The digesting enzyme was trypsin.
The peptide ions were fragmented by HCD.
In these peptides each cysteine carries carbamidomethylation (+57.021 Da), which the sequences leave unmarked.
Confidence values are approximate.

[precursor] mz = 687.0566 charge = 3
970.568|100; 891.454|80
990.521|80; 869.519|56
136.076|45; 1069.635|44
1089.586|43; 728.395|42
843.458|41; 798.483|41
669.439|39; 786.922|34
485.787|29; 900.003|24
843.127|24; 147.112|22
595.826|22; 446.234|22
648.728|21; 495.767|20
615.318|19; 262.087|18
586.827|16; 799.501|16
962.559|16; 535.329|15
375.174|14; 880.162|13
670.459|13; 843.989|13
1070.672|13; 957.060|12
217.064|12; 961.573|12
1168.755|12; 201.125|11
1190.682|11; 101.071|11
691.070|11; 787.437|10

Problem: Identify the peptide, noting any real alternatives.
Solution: N(deam)TRLEIYVVTAEGLRPVK
Certainty: 0.99

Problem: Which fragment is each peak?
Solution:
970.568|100 [y9]; 891.454|80 [b7]
990.521|80 [b8]; 869.519|56 [y8]
136.076|45 [Imm-Y]; 1069.635|44 [y10]
1089.586|43 [b9]; 728.395|42 [b6]
843.458|41 [unassigned]; 798.483|41 [y7]
669.439|39 [y6]; 786.922|34 [unassigned]
485.787|29 [y9(2+)]; 900.003|24 [unassigned]
843.127|24 [unassigned]; 147.112|22 [y1]
595.826|22 [b10(2+)]; 446.234|22 [b7(2+)]
648.728|21 [unassigned]; 495.767|20 [b8(2+)]
615.318|19 [b5]; 262.087|18 [unassigned]
586.827|16 [b10-H2O(2+)]; 799.501|16 [unassigned]
962.559|16 [unassigned]; 535.329|15 [y10(2+)]
375.174|14 [unassigned]; 880.162|13 [unassigned]
670.459|13 [unassigned]; 843.989|13 [y15(2+)]
1070.672|13 [unassigned]; 957.060|12 [unassigned]
217.064|12 [unassigned]; 961.573|12 [unassigned]
1168.755|12 [unassigned]; 201.125|11 [VT internal]
1190.682|11 [unassigned]; 101.071|11 [unassigned]
691.070|11 [unassigned]; 787.437|10 [y14(2+)]

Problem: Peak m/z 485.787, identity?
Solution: That peak, m/z 485.787, is y9(2+): the last 9 residues (TAEGLRPVK), charge 2+.

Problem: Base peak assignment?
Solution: The peak at m/z 970.568 is assigned to y9, which represents the last 9 residues (TAEGLRPVK), charge 1+.